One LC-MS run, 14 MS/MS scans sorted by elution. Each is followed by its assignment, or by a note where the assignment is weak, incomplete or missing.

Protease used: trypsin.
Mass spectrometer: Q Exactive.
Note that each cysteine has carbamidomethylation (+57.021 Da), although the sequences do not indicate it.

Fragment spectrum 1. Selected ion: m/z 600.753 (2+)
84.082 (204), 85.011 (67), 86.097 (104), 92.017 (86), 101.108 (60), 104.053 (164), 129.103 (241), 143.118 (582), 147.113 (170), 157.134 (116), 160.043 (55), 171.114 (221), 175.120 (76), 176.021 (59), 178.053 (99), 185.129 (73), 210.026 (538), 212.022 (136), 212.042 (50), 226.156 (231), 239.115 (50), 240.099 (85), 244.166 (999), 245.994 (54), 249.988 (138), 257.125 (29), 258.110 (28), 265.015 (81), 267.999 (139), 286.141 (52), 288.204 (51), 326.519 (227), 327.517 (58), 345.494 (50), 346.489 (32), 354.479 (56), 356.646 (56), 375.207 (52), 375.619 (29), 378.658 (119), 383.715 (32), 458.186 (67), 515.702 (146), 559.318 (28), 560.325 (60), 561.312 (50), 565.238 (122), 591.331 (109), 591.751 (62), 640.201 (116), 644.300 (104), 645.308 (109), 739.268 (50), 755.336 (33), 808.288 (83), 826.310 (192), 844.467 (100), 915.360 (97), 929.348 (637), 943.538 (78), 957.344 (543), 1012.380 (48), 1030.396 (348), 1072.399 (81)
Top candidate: AVDCGDVSMPK with a sodium ion in place of a proton (+21.982 Da) (unlocalised)
Certainty: fairly high, 90%
Alternative assignments: n/a
Observed mass: 1199.491 Da
Annotated peaks:
y2	244.166
a9	929.348
a2	143.118
b9	957.344
y9	1030.396
y1-H2O	129.103
y2-H2O	226.156
b2	171.114
Imm-K-NH3	84.082
b8	826.310
y1	147.113
Imm-M	104.053
y9^2+	515.702
y10^2+	565.238
b6	640.201
y8	915.360
b8-H2O	808.288
y8^2+	458.186
p-H2O^2+	591.751
Imm-K	101.108
y3	375.207
b3	286.141
b7	739.268
y5	561.312
y9-H2O	1012.380
y7	755.336

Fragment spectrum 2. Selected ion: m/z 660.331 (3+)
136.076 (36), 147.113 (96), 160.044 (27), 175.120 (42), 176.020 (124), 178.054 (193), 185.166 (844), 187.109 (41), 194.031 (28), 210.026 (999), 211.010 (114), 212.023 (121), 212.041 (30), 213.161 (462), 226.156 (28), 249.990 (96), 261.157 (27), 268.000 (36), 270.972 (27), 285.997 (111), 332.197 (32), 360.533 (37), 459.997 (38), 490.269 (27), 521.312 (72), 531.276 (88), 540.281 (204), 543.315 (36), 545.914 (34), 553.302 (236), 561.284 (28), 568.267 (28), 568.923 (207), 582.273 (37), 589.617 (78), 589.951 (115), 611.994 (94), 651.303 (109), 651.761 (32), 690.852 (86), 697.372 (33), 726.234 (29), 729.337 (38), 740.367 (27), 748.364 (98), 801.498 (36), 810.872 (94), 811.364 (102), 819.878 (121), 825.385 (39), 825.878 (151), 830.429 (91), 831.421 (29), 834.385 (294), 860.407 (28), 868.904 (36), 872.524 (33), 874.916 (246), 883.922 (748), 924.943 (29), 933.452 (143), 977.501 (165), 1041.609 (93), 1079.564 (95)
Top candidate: LVVGDDVSDPKQGISVANK with a calcium ion in place of two protons (+37.947 Da); the site is not settled
Certainty: fairly high, 90%
Alternative assignments: n/a
Observed mass: 1977.971 Da
Annotated peaks:
a2	185.166
y17^2+	883.922
b2	213.161
y16^2+	834.385
y17-H2O^2+	874.916
y16-NH3^2+	825.878
y18^2+	933.452
y17^3+ M+1	589.951
y14^2+	748.364
y1	147.113
y10	1041.609
y13^2+	690.852
y17^3+	589.617
y10^2+	521.312
internal-VS	187.109
y16-H2O^2+	825.385
b11^2+	582.273
y3	332.197
y18-NH3^2+	924.943
internal-PK	226.156
y2	261.157

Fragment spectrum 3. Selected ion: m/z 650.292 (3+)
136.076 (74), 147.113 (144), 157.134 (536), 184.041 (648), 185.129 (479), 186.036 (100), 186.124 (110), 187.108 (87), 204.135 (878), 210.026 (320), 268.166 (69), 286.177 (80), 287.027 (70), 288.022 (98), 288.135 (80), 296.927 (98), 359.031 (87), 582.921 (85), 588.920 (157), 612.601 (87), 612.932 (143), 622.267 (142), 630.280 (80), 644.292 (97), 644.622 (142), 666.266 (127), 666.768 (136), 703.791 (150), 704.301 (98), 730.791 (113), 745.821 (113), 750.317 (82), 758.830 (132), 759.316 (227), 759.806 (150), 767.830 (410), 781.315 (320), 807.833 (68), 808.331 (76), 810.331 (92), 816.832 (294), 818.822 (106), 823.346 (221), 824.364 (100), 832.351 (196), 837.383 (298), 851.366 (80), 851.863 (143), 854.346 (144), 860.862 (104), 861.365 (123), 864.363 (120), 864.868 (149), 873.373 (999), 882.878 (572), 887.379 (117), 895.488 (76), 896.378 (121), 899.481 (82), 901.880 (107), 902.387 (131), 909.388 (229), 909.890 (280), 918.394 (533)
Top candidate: IATEGAYPPYNNLTSDGK and a calcium ion in place of two protons (+37.947 Da), position not fixed by the fragments
Certainty: low, 40%
Alternative assignments: n/a
Observed mass: 1947.854 Da
Annotated peaks:
y2	204.135
y16^2+	882.878
a2	157.134
y17^2+	918.394
b2	185.129
y14^2+	767.830
y17-NH3^2+	909.890
y17-H2O^2+	909.388
y14-NH3^2+	759.316
y15-H2O^2+	823.346
y15^2+	832.351
y16^3+	588.920
y1	147.113
y17^3+ M+1	612.932
p-NH3^3+	644.622
y11^2+	622.267
y14-H2O^2+	758.830
y2-H2O	186.124
p-H2O^3+	644.292
y17^3+	612.601
y2-NH3	187.108
b3	286.177
Imm-Y	136.076
b3-H2O	268.166

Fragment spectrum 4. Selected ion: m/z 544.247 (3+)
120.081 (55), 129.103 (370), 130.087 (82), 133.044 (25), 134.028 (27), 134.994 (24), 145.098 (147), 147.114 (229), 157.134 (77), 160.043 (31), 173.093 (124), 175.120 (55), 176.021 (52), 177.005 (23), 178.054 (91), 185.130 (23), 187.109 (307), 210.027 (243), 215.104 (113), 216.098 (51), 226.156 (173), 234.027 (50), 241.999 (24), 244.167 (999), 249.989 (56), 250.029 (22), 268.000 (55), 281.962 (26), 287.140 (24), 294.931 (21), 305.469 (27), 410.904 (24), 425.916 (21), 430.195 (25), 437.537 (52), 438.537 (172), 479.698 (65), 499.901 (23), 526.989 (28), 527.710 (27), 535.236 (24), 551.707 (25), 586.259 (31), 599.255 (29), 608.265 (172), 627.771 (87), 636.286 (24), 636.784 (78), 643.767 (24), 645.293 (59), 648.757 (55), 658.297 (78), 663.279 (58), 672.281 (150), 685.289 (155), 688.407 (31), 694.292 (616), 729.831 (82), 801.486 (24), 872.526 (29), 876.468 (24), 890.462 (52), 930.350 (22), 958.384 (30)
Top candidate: TALGDISFDEKGDPK, carrying a calcium ion in place of two protons (+37.947 Da) at an undetermined site
Certainty: low, 40%
Alternative assignments: n/a
Observed mass: 1629.719 Da
Annotated peaks:
y2	244.167
b13^2+	694.292
y1-H2O	129.103
y1	147.114
y2-H2O	226.156
b11^2+	608.265
b13-H2O^2+	685.289
a2	145.098
b2	173.093
b12-H2O^2+	627.771
y1-NH3	130.087
y13^2+	729.831
b12^2+	636.784
internal-AL-CO	157.134
Imm-F	120.081
b9	958.384
b11-H2O^2+	599.255
internal-DEKG	430.195
internal-AL	185.130

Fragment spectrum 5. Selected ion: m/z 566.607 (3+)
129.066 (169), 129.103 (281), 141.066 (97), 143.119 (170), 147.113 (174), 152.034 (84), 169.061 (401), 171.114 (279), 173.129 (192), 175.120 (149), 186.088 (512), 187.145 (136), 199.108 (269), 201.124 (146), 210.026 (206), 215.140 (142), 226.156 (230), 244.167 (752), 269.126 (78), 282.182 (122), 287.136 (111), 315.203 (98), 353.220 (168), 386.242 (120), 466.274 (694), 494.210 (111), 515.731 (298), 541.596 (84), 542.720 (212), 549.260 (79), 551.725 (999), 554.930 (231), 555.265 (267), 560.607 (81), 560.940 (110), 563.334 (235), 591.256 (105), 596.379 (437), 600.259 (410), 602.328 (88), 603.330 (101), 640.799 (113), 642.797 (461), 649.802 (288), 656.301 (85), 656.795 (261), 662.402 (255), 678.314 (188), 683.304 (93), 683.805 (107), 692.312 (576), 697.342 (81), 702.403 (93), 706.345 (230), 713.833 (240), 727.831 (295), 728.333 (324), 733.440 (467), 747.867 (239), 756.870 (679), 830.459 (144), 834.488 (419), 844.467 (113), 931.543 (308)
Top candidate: GQTLVAYSEDPIAAPK with a calcium ion in place of two protons (+37.947 Da); the site is not settled
Certainty: fairly high, 90%
Alternative assignments: n/a
Observed mass: 1696.799 Da
Annotated peaks:
y2	244.167
y14^2+	756.870
b2	186.088
y6	596.379
b2-NH3	169.061
y12^2+	649.802
y1-H2O	129.103
y14-H2O^2+	747.867
y13^2+	706.345
y2-H2O	226.156
y1	147.113
internal-PIAA	353.220
internal-PIA	282.182
y4	386.242
y12-H2O^2+	640.799
b3	287.136
p-H2O^3+ M+1	560.940
y3	315.203
p-H2O^3+	560.607
y13-H2O^2+	697.342
b3-H2O	269.126

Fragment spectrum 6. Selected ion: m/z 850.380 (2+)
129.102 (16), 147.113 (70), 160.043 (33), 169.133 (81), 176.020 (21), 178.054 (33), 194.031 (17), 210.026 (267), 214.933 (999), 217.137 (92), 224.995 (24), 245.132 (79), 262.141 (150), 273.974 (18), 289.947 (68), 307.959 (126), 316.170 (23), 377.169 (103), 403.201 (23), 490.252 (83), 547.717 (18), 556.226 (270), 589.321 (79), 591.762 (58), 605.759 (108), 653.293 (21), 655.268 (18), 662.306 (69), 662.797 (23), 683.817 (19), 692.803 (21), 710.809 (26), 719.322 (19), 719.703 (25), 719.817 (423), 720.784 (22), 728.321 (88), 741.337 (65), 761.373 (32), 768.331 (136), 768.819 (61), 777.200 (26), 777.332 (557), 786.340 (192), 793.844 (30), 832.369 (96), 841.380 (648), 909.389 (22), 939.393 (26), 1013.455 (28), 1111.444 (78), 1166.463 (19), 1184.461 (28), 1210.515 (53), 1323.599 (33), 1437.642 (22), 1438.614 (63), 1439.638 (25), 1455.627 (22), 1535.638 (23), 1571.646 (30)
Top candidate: LMASLAAQDGDVIDDK with a calcium ion in place of two protons (+37.947 Da) (unlocalised)
Certainty: fairly high, 90%
Alternative assignments: n/a
Observed mass: 1698.745 Da
Annotated peaks:
p-H2O^2+	841.380
y14-NH3^2+	719.817
y2	262.141
y3	377.169
a2	217.137
y14^2+	728.321
y4	490.252
b2	245.132
y5	589.321
b11	1111.444
y1	147.113
b14	1438.614
b12	1210.515
b13	1323.599
y7	761.373
y15^2+	793.844
y11	1184.461
b9	939.393
b15-H2O	1535.638
b3	316.170
b4	403.201
y14-H2O	1437.642
y14	1455.627
y13^2+	692.803
y11-H2O	1166.463
y14-H2O^2+	719.322
y1-H2O	129.102

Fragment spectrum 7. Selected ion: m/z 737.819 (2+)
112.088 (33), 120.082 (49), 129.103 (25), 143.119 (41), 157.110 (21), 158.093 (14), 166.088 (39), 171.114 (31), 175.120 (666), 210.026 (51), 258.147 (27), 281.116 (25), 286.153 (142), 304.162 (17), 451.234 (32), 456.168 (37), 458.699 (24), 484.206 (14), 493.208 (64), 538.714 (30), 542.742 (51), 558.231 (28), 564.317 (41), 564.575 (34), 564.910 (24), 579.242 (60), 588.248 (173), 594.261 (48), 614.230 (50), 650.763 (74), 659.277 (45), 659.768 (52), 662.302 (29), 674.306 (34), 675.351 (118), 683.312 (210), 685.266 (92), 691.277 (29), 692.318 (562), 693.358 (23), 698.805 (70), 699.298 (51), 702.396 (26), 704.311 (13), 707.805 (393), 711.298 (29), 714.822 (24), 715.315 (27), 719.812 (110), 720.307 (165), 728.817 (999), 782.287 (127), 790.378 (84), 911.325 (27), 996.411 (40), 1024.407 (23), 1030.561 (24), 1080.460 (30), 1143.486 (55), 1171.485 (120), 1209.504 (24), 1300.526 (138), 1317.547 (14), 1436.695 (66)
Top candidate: no peptide assigned
Observed mass: 1473.623 Da

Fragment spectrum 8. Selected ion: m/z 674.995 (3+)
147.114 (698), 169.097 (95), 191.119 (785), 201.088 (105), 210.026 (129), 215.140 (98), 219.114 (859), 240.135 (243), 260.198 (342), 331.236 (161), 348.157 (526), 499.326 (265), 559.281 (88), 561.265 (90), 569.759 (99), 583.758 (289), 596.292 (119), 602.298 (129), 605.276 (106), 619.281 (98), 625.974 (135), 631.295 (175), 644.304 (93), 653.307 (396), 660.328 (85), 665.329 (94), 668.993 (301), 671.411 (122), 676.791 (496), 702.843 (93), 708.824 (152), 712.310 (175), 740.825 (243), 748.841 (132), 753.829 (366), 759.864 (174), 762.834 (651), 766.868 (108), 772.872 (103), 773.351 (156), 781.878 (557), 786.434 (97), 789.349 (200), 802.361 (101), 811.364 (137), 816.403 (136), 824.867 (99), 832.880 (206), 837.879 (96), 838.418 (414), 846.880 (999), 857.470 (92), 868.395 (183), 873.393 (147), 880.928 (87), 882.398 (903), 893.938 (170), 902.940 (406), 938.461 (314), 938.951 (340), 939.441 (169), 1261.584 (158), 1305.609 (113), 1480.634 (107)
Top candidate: FAELGTVPSPEADATPAALK + a calcium ion in place of two protons (+37.947 Da) (site open)
Certainty: fairly high, 90%
Alternative assignments: n/a
Observed mass: 2021.963 Da
Annotated peaks:
b2	219.114
a2	191.119
y1	147.114
y16^2+	781.878
b3	348.157
y17^2+	838.418
y18^2+	902.940
y13^2+	653.307
y2	260.198
y19^2+	938.461
p-H2O^3+	668.993
y5	499.326
internal-PAA	240.135
y18-H2O^2+	893.938
y3	331.236
y19^3+	625.974
y18^3+	602.298
y7	671.411
y13	1305.609
internal-AE	201.088
y16-H2O^2+	772.872
y8	786.434
internal-PA	169.097
y13-H2O^2+	644.304
y14^2+	702.843
y9	857.470
y11^2+	561.265
y17^3+	559.281

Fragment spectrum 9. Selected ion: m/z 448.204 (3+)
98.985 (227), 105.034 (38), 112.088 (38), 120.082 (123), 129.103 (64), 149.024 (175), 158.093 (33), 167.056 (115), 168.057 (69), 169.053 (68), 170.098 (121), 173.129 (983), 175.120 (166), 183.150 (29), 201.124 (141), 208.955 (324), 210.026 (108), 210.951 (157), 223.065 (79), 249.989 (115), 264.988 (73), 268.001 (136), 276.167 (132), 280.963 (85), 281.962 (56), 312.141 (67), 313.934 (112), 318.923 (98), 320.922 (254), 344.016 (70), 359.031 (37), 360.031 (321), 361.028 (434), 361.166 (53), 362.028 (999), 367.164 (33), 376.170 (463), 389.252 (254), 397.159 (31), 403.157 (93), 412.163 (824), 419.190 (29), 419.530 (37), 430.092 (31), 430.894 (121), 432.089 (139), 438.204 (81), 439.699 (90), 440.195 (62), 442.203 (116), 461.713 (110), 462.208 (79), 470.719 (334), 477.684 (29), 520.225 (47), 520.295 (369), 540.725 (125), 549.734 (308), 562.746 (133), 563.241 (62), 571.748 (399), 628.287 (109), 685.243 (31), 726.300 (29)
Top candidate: SLSDPLGDMLTR with a calcium ion in place of two protons (+37.947 Da); the site is not settled
Certainty: fairly high, 90%
Alternative assignments: n/a
Observed mass: 1341.590 Da
Annotated peaks:
a2	173.129
y10^2+	571.748
y4	520.295
y8^2+	470.719
y3	389.252
y1	175.120
b2	201.124
y10-H2O^2+	562.746
y2	276.167
p-H2O^3+	442.203
y8-H2O^2+	461.713
y11^2+	628.287
y8-NH3^2+	462.208
y10-NH3^2+	563.241
Imm-R-NH3	112.088
y1-NH3	158.093

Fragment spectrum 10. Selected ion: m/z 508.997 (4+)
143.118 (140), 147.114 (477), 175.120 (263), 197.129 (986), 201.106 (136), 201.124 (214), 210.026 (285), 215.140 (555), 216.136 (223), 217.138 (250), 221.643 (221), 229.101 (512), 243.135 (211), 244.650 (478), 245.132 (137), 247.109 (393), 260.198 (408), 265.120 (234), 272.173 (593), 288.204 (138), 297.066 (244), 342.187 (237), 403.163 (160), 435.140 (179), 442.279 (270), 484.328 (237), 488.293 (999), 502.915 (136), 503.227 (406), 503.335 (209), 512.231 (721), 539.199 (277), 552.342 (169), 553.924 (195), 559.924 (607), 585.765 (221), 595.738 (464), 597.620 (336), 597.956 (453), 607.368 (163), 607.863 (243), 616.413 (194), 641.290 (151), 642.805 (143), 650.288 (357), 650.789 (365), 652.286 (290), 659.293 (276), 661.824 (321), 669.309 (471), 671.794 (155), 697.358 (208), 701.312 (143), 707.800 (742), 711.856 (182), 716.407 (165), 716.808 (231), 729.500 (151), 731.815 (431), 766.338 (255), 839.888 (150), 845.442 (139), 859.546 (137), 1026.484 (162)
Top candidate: ELLSKYEFPGDDIPMIK with a potassium ion in place of a proton (+37.956 Da); the site is not settled
Certainty: fairly high, 90%
Alternative assignments: n/a
Observed mass: 2031.959 Da
Annotated peaks:
y4	488.293
b12-H2O^2+	707.800
y9^2+	512.231
y14^3+	559.924
a2	215.140
internal-PM	229.101
y4^2+	244.650
y1	147.114
y15^3+ M+1	597.956
y12^2+	731.815
y2	260.198
y9-H2O^2+	503.227
b11-NH3^2+	650.789
y11^2+	650.288
y15^3+	597.620
b11^2+	659.293
internal-MI-CO	217.138
internal-IPM	342.187
b12^2+	716.808
internal-SK	216.136
y10^2+	585.765
internal-LS	201.124
b2	243.135
y6	716.407
y11-H2O^2+	641.290
b7-H2O	845.442
internal-MI	245.132
internal-PM-CO	201.106

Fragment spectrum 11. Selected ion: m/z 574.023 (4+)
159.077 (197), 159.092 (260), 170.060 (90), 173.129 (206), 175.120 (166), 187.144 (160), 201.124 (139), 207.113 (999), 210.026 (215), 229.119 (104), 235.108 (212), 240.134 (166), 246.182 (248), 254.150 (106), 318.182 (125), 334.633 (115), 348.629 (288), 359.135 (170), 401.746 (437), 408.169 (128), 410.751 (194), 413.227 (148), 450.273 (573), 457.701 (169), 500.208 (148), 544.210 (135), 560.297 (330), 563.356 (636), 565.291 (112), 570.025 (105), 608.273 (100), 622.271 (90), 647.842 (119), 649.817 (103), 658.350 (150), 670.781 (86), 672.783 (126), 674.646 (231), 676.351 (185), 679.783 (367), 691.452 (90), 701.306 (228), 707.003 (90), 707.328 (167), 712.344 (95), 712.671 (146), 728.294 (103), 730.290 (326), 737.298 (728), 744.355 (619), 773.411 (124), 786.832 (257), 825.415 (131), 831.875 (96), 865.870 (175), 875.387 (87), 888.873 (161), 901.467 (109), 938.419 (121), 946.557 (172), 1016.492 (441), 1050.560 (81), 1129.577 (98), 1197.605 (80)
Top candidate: GTIDAAEFVGPFDDEKLGFVK, carrying a calcium ion in place of two protons (+37.947 Da) at an undetermined site
Certainty: fairly high, 90%
Alternative assignments: n/a
Observed mass: 2292.063 Da
Annotated peaks:
y5	563.356
y4	450.273
y7-H2O^2+	401.746
y2	246.182
y18^3+	674.646
b2	159.077
y7^2+	410.751
y12^2+	676.351
b16^2+	865.870
internal-LGF	318.182
y11^2+	647.842
b3-H2O	254.150
y19^3+	712.344
y6	691.452
y9	1050.560

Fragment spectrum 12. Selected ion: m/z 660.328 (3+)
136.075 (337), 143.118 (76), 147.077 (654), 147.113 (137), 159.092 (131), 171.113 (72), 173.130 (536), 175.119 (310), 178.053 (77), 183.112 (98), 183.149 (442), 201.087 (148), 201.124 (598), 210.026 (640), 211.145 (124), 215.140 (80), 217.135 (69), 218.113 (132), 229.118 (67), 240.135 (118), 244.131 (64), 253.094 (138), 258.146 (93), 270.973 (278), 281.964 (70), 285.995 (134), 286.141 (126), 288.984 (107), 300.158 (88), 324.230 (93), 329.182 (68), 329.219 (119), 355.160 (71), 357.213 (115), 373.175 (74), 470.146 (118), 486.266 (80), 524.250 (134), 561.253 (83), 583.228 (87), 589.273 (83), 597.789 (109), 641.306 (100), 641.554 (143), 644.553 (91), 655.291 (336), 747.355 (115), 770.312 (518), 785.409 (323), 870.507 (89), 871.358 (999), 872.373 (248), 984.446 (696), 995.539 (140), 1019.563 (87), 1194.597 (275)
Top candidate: not identified
Observed mass: 1977.962 Da

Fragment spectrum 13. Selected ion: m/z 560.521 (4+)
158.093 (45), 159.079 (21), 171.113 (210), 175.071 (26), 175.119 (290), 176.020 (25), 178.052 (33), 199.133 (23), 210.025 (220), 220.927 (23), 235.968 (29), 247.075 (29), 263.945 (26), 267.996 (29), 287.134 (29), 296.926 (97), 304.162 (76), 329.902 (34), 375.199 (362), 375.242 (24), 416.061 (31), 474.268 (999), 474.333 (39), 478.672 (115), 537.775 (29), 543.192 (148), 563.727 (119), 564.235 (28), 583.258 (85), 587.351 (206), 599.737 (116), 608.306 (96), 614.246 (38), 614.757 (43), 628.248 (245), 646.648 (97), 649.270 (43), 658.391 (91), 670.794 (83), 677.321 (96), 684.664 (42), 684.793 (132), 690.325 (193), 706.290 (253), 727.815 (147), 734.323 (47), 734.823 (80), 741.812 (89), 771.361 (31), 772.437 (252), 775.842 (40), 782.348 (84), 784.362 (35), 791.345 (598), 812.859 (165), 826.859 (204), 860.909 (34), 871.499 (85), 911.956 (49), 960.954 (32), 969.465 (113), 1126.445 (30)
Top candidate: AVMDAGELVSDEIVNAIVAER plus a calcium ion in place of two protons (+37.947 Da), site not determined
Certainty: fairly high, 90%
Alternative assignments: n/a
Observed mass: 2238.055 Da
Annotated peaks:
y4	474.268
y3	375.199
y1	175.119
y7	772.437
b2	171.113
y5	587.351
y18^2+	969.465
y12^2+	677.321
y6	658.391
y8	871.499
y2	304.162
y17^2+	911.956
y1-NH3	158.093
y18-NH3^2+	960.954
b11	1126.445
internal-MD	247.075
y2-NH3	287.134

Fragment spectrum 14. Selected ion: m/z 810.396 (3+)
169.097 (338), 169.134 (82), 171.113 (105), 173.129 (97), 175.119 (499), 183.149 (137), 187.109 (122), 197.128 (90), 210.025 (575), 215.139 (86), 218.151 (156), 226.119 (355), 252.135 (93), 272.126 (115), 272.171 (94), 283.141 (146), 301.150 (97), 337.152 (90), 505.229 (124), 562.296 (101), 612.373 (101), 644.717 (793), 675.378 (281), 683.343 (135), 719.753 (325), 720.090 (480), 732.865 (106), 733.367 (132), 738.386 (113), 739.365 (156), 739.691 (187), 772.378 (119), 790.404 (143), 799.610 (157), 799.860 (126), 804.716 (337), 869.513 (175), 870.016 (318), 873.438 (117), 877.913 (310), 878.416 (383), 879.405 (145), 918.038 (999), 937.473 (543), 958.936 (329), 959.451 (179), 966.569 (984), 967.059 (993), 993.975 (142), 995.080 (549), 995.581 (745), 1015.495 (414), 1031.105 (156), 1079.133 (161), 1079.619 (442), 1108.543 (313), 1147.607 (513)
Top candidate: GGVSVIDLTELCPIFDISGTAAR with a calcium ion in place of two protons (+37.947 Da); the site is not settled
Certainty: low, 40%
Alternative assignments: n/a
Observed mass: 2428.166 Da
Annotated peaks:
y9	937.473
y11	1147.607
y1	175.119
y18^2+	1015.495
p-NH3^3+	804.716
y17^2+	958.936
y20^2+	1108.543
y7	675.378
b4-H2O	283.141
y8	790.404
y21^3+	772.378
y16-H2O^2+	873.438
y6	562.296
b4	301.150